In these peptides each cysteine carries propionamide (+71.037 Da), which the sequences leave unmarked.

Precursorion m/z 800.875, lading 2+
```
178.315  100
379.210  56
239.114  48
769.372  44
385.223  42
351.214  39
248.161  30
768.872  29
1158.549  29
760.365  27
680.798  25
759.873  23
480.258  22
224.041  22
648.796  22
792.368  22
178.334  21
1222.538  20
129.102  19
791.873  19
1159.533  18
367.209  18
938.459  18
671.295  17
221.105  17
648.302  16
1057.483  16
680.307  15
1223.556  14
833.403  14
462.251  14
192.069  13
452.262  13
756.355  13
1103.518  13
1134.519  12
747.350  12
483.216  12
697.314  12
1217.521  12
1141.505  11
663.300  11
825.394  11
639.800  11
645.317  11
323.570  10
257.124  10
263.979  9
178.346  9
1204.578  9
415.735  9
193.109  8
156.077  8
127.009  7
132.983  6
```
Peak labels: 248.161 is y2, 385.223 is y3, 663.300 is y5, 833.403 is y7, 1222.538 is y10, 680.307 is y11^2+, 379.210 is b4, 480.258 is b5, 938.459 is b9, 129.102 is y1-H2O, 367.209 is y3-H2O, 1158.549 is y10-CH4SO, 648.302 is y11-CH4SO^2+, 671.295 is y11-H2O^2+, 756.355 is y13-H2O^2+, 462.251 is b5-H2O, 351.214 is a4, 452.262 is a5, 768.872 is p-CH4SO^2+, 791.873 is p-H2O^2+, 792.368 is p-NH3^2+, 769.372 is p-CH4SO^2+ M+1
First choice: AGIHTCNGLMM(+15.99)HTK, 0.60; AGIHTCNGLM(+15.99)MHTK, 0.35
Localization is not certain.
Neutral mass: 1599.735 Da

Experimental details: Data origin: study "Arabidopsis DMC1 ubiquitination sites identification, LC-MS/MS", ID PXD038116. Sample details: organism: Arabidopsis thaliana; material: recombinant DMC1 protein purified from Escherichia coli; treatment: in vitro ubiquitination assay. Peptides were generated by digestion with trypsin. The data come from Orbitrap Fusion Lumos.